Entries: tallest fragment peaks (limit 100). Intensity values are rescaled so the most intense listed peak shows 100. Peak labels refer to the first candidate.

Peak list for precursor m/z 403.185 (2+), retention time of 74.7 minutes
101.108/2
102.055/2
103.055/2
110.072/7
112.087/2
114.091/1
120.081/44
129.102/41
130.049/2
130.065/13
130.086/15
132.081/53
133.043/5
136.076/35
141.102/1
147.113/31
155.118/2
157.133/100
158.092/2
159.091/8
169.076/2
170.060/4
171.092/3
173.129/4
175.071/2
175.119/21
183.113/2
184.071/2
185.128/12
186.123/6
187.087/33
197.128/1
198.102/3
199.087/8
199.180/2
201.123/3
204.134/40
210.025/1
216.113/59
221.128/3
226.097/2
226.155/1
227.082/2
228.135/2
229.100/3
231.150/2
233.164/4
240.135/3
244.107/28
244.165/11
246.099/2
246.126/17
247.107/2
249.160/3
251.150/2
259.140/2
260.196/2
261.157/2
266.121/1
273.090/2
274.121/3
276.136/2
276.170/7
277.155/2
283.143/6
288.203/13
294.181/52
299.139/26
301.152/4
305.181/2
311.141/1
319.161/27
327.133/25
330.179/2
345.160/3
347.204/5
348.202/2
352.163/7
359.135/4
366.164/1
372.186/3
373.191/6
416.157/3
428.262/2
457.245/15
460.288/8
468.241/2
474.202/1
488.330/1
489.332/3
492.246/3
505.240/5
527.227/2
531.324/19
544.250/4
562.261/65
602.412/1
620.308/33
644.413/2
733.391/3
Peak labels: y1 (147.113), y2 (204.134), y3 (319.161), y4 (505.240), y5 (562.261), b2 (244.107), y1-H2O (129.102), y1-NH3 (130.086), y2-H2O (186.123), y3-H2O (301.152), y5-H2O (544.250), y6-NH3 2+ (366.164), b2-H2O (226.097), a2 (216.113), internal-GWD (359.135), internal-GWDG (416.157), imm K (101.108), imm W (159.091)
Proposed sequence: GWGWDGK
Probability correct: 98%
Modifications: none | Chemical formula: C38H48N10O10 | Theoretical neutral mass: 804.3555 Da | Bonds covered: 5 of 6 | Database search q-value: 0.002 | From protein: Periaxin (Prx, O55103) | Observed mass: 804.355 Da | Residues the ladder does not order: G1-W2

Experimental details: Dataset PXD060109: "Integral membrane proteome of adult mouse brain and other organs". The sample analysed here came from Mus musculus. The sample: genotype: wild type; material: skeletal muscle; extract: integral membrane fraction (carbonate-extracted); time: adult. Protein digestion was performed with trypsin.